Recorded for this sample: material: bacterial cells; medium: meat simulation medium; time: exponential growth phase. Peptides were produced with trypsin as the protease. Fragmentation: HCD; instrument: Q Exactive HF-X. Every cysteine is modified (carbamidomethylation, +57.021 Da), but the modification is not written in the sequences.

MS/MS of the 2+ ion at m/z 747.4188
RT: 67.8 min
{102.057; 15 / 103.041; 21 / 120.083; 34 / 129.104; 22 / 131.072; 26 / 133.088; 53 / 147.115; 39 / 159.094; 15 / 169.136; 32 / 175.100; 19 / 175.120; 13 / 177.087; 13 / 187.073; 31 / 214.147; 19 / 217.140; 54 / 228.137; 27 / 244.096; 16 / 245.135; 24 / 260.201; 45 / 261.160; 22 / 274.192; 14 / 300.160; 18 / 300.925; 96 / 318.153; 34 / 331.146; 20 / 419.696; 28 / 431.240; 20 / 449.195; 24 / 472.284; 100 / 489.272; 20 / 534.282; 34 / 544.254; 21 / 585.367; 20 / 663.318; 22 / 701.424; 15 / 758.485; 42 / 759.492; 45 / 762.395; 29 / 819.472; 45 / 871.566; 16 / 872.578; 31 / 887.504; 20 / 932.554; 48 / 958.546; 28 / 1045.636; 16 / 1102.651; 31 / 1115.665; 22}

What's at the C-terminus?
Lysine, i.e. K.

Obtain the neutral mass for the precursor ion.
From (m/z − 1.00728) × 2 we get 1492.823 Da.

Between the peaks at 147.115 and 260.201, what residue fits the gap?
Measured gap 113.086 versus residue mass 113.084: a match to leucine or isoleucine (L/I).

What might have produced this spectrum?
IMM(+15.99)GLLSFIPDLK [very high]

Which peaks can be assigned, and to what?
147.115 → y1
260.201 → y2
472.284 → y4
585.367 → y5
819.472 → y7
932.554 → y8
1045.636 → y9
1102.651 → y10
245.135 → b2
449.195 → b4
762.395 → b7
129.104 → y1-18
217.140 → a2
318.153 → internal-M(+15.99)GL
431.240 → internal-M(+15.99)GLL
120.083 → imm. F

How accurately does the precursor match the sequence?
The expected m/z is 747.4089, making the error +13.2 ppm.

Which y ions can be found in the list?
y1, y2, y4, y5, y7, y8, y9 and y10.